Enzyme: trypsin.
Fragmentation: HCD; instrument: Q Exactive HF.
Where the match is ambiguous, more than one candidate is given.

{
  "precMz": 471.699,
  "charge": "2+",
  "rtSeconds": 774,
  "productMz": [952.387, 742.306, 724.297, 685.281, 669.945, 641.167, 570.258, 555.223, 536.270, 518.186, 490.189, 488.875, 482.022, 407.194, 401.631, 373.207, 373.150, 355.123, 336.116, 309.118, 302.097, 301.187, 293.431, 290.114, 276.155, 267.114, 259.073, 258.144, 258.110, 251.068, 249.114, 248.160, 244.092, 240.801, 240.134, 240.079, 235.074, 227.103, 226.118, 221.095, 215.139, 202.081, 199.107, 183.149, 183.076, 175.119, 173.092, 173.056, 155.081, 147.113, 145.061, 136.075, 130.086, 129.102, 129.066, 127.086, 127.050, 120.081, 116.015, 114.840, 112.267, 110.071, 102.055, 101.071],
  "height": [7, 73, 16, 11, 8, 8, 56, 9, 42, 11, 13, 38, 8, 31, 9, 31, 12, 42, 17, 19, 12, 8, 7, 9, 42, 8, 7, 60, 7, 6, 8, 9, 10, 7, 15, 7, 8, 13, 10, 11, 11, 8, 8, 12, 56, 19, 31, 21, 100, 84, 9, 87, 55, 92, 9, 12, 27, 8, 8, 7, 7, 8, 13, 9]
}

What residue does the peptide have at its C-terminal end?
Lysine, symbol K.

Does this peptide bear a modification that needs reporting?
No.

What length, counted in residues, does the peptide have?
The peptide has 8 residues.

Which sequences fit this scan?
1. EAGDYMEK: 99%

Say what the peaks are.
int(AG-CO) (101.071); a1 (102.055); int(AG) (129.066); y1-H2O (129.102); y1-NH3 (130.086); Imm-Y (136.075); int(GD-CO) (145.061); y1 (147.113); int(GD) (173.056); a2 (173.092); b2-H2O (183.076); int(AGD) (244.092); b3 (258.110); y2-H2O (258.144); y2 (276.155); int(GDY) (336.116); b4-H2O (355.123); y3 (407.194); b5-H2O (518.186); y4 (570.258); y5 (685.281); y6-H2O (724.297); y6 (742.306)

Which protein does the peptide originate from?
Dimethylallyl, adenosine tRNA methylthiotransferase (At1g62780, Q8VY70, Arabidopsis thaliana), residues 219 to 226; the same sequence is also encoded elsewhere (other genes: 2).

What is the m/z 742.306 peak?
It is y6 at m/z 742.306: the last 6 residues (GDYMEK), charge 1+.

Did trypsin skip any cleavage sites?
It has none.